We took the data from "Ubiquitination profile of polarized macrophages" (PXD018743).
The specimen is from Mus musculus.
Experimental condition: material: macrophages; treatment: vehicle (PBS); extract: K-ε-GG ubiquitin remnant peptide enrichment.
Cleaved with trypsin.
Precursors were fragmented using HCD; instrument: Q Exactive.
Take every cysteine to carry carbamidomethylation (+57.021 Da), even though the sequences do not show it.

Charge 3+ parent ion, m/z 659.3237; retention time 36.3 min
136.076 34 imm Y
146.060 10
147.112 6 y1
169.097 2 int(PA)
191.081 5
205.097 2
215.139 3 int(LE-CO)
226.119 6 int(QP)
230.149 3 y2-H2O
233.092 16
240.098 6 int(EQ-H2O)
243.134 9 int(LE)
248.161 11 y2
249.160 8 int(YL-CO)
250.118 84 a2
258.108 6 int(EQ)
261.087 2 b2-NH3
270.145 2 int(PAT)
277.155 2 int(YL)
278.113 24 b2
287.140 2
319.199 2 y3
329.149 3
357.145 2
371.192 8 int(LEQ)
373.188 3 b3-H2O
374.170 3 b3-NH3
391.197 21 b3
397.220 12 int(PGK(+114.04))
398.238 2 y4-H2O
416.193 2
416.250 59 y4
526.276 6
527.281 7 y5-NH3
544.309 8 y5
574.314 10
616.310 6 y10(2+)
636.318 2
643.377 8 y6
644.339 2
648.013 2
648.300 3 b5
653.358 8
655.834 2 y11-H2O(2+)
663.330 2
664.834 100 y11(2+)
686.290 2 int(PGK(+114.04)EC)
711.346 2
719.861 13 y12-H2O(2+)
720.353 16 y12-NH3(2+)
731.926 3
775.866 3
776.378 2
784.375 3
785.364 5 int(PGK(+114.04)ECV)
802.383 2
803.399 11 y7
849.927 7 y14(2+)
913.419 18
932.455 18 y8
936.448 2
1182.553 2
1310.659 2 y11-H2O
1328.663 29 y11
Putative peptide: NYLEQPGK(+114.04)ECVQPATK, 99%
Chemical formula: C84H134N24O29S
Calculated mass: 1974.9469 Da
Mass error: +1.2 ppm
Cleavages seen: 12 of 15
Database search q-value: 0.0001
Observed mass: 1974.949 Da